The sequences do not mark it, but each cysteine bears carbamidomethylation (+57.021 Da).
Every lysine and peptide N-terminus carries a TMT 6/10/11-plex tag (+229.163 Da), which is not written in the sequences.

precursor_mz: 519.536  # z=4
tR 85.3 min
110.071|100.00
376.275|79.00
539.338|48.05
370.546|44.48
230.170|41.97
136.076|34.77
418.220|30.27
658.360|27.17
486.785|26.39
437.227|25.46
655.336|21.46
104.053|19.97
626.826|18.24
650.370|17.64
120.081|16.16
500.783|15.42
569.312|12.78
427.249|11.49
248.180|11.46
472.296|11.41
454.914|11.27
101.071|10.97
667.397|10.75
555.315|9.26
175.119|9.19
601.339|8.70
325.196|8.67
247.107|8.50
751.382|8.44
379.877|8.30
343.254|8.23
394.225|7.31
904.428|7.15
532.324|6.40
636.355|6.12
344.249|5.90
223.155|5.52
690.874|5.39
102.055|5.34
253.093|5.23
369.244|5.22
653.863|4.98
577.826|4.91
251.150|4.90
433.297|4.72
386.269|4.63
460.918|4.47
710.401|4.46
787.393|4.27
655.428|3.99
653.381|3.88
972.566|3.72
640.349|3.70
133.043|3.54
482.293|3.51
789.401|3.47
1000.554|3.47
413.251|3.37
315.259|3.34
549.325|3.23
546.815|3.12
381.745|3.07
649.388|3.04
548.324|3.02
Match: RPPLCFHN(+0.98)GVQYK
Confidence: confident, 99%
Mods: deamidation on N8 | Elemental formula: C89[13C]8H149N23[15N]2O23S | Backbone bonds with an ion: 9 of 12 | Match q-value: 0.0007 | From protein: Thrombospondin-1 (Thbs1, P35441) | Taxon: Mus musculus | Residues whose order the peaks leave open: P2-C5
Marked peaks: 101.071 = Imm-Q | 110.071 = Imm-H | 120.081 = Imm-F | 133.043 = Imm-C(cam) | 136.076 = Imm-Y | 230.170 = cleaved tag | 253.093 = internal HN(+0.98) | 376.275 = y(1) | 379.877 = b(7)^3 | 386.269 = b(1) | 418.220 = b(8)^3 | 427.249 = b(5)^2 | 437.227 = b(9)^3 | 500.783 = b(6)^2 | 539.338 = y(2) | 569.312 = b(7)^2 | 626.826 = b(8)^2 | 649.388 = y(3)-H2O | 650.370 = y(3)-NH3 | 655.336 = b(9)^2 | 667.397 = y(3) | 972.566 = a(6) | 1000.554 = b(6)

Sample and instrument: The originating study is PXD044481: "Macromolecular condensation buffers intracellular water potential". organism=Mus musculus. Conditions of this sample: material: primary lung fibroblasts; tmt channels: control, hypoosmotic, hyperosmotic, low temperature, high temperature (duplicates) mixed in one run. Digestion: trypsin. For these measurements the instrument was Q Exactive and fragmentation was done by HCD.